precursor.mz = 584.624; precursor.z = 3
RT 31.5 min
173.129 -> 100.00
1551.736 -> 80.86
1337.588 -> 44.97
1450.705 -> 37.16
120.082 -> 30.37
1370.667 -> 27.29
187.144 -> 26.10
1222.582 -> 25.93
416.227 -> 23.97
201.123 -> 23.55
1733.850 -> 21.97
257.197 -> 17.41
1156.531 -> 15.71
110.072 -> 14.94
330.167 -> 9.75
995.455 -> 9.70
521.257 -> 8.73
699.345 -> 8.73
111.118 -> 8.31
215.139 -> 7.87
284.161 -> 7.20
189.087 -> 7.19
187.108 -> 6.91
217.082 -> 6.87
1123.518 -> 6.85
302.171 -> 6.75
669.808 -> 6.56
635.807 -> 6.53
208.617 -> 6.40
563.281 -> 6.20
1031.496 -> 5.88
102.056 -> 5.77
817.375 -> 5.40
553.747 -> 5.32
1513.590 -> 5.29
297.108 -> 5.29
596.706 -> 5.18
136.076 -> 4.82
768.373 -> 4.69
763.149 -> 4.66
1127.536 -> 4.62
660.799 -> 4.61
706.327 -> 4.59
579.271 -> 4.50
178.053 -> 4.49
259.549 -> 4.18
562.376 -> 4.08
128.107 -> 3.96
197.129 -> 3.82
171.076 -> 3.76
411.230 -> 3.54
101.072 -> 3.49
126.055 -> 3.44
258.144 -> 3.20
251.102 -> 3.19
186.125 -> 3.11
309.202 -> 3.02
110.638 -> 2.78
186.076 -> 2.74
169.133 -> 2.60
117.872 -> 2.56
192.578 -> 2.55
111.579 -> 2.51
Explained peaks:
297.11 y(2) +DY
995.46 y(8)
1123.52 y(9) +Q
1222.58 y(10) +V
1450.71 y(12) +LD
1551.74 y(13) +T
201.12 b(2) +SL
302.17 b(3) +T
553.75 y(9)-NH3++
660.80 y(11)-NH3++
284.16 b(3)-H2O
173.13 a(2)
187.14 LT-CO internal
197.13 LT-H2O internal
215.14 LT internal
330.17 TLD internal
101.07 imm. Q
102.06 imm. E
136.08 imm. Y
Likeliest peptide: SLTLDVQGRENNKDY
Probability: 99%
Next best: none found
Mods: none
Theoretical neutral mass: 1750.8486 Da
Share of listed intensity explained: 50%
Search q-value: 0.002
Taxon: Homo sapiens
Neutral mass: 1750.850 Da

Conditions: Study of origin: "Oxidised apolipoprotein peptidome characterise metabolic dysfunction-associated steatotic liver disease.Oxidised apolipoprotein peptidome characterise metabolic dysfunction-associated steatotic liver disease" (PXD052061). Sample source (organism): Homo sapiens. Serum from patients with biopsy-confirmed metabolic dysfunction-associated steatotic liver disease (MASLD) and matched healthy controls was profiled by untargeted low molecular weight proteomics and peptidomics. The goal was to find circulating peptides, especially oxidised apolipoprotein fragments, that distinguish MASLD from controls and relate to disease stage and metabolic features. The sample: material: serum. The peptides were analyzed without enzymatic digestion. For these measurements the instrument was Q Exactive.